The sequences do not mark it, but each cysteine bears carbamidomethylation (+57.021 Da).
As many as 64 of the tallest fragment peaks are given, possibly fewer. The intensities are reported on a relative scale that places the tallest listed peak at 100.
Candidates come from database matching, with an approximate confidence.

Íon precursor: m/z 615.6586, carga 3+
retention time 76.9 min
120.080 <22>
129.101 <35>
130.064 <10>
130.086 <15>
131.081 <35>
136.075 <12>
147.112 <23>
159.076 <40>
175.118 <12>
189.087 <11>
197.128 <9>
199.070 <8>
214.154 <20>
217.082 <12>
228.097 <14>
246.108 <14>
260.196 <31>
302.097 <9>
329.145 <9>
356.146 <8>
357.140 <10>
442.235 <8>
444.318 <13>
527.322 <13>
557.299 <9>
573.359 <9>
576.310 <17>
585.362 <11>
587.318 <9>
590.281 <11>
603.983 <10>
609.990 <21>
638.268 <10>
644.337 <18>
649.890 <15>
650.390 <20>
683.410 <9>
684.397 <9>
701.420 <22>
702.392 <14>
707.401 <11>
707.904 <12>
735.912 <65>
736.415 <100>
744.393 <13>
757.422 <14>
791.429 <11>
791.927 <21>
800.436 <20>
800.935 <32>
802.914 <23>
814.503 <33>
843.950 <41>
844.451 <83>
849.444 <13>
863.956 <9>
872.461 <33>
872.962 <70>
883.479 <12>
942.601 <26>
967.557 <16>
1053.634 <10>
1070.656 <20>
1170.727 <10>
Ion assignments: 147.112 y1, 260.196 y2, 444.318 y4, 573.359 y5, 701.420 y6, 814.503 y7, 942.601 y8, 1070.656 y9, 585.362 y10^2+, 649.890 y11^2+, 707.401 y12^2+, 735.912 y13^2+, 800.436 y14^2+, 843.950 y15^2+, 872.461 y16^2+, 159.076 b2, 246.108 b3, 129.101 y1-H2O, 130.086 y1-NH3, 683.410 y6-H2O, 684.397 y6-NH3, 1053.634 y9-NH3, 527.322 y9-NH3^2+, 791.429 y14-H2O^2+, 791.927 y14-NH3^2+, 863.956 y16-NH3^2+, 228.097 b3-H2O, 357.140 b4-H2O, 131.081 a2, 609.990 precursor-NH3^3+, 189.087 int(SE-CO), 199.070 int(SE-H2O), 217.082 int(SE), 302.097 int(EGD), 329.145 int(QEA), 650.390 y11^2+ iso1, 707.904 y12^2+ iso1, 736.415 y13^2+ iso1, 800.935 y14^2+ iso1
Candidates, best first:
1) TGSEGDEVQKLQEALLK (0.99)
Molecular formula: C78H133N21O30
Mass error: +0.7 ppm
Bond coverage: 15 of 16
Protein: Peptidoglycan binding-like domain-containing protein (KIW84_063795, A0A9D4WB05)
Stretches of unproven order: A14-L15

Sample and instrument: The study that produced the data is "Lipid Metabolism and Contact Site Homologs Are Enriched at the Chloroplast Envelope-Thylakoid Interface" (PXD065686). The analysed material came from Lathyrus oleraceus. Sample conditions: material: chloroplast membrane fraction; extract: sucrose gradient membrane fraction, in-gel tryptic digest. Digestion protease: trypsin. Instrument: Orbitrap Eclipse.